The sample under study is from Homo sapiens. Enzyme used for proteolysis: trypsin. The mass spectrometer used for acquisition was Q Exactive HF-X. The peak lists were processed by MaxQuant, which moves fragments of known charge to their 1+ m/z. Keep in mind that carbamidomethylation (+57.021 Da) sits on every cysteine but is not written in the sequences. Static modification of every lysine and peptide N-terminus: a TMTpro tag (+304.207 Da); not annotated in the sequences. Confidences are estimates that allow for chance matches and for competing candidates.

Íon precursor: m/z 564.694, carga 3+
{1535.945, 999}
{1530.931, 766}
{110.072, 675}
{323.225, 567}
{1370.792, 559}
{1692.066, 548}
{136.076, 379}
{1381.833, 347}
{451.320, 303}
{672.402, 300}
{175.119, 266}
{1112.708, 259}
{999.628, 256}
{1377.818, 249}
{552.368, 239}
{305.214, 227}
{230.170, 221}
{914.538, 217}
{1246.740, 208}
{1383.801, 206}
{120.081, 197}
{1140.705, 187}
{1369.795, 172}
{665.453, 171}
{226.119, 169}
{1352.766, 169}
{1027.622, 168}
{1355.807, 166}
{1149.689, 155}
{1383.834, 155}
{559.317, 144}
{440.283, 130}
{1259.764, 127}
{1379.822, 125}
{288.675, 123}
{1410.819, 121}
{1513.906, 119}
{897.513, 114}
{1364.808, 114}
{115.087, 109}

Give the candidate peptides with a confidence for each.
DRIPQILTK
Match probability: 0.99

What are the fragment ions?
* 288.675 = b2++
* 305.214 = intact tag
* 451.320 = y1
* 552.368 = y2
* 559.317 = b2-NH3
* 665.453 = y3
* 672.402 = b3-NH3
* 897.513 = b5-NH3
* 914.538 = b5
* 999.628 = a6
* 1027.622 = b6
* 1112.708 = a7
* 1140.705 = b7
* 1692.066 = p

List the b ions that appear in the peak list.
b2, b5, b6 and b7.

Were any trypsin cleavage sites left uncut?
The peptide has 1, after R2.

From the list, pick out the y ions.
y1, y2 and y3.

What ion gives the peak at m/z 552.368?
What appears at m/z 552.368 is y2, namely the last 2 residues (TK), charge 1+.